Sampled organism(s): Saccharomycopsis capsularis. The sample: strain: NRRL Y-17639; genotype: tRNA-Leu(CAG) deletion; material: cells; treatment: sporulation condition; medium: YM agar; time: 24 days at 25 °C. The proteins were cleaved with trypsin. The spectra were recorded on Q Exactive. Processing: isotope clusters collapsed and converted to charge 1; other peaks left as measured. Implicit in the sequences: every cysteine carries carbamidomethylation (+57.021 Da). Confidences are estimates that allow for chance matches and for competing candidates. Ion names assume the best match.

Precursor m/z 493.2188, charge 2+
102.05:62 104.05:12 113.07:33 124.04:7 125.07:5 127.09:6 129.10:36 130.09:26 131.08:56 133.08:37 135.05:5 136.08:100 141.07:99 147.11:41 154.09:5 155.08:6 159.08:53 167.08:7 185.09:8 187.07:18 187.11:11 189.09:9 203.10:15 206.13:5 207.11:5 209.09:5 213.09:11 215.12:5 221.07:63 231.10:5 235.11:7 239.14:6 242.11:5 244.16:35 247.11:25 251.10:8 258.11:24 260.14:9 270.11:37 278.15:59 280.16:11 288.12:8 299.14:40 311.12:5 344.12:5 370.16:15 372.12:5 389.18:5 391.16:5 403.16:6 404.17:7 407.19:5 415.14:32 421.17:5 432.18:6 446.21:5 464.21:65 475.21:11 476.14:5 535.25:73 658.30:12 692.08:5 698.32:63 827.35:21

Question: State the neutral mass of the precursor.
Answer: Using (m/z − 1.00728) × 2, the mass is 984.423 Da.

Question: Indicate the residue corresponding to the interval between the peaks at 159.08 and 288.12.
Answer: Here the gap is 129.04, a match for glutamate (E) with its residue mass of 129.04.

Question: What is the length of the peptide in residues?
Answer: 9 residues long.

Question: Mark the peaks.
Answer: 102.05: imm(E); 104.05: imm(M); 129.10: y1-H2O; 130.09: y1-NH3; 131.08: a2; 136.08: imm(Y); 141.07: b2-H2O; 147.11: y1; 159.08: b2; 187.07: internal-GE; 203.10: internal-TE-CO; 207.11: internal-YA-CO; 213.09: internal-TE-H2O; 231.10: internal-TE; 235.11: internal-YA; 258.11: internal-AGE; 260.14: y2-H2O; 270.11: b3-H2O; 278.15: y2; 288.12: b3; 389.18: y3-H2O; 407.19: y3; 421.17: internal-EYAG; 446.21: y4-H2O; 464.21: y4; 535.25: y5; 698.32: y6; 827.35: y7

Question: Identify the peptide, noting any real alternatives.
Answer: GTEYAGEMK
Certainty: 99%
Also possible: -

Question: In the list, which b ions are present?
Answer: b2 and b3.

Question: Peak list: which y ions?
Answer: y1, y2, y3, y4, y5, y6 and y7.

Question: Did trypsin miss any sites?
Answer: No site was missed.

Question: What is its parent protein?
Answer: Phosphoenolpyruvate carboxykinase (ATP) (DASC09_025290, A0AAV5QL92, Saccharomycopsis crataegensis), residues 191 to 199.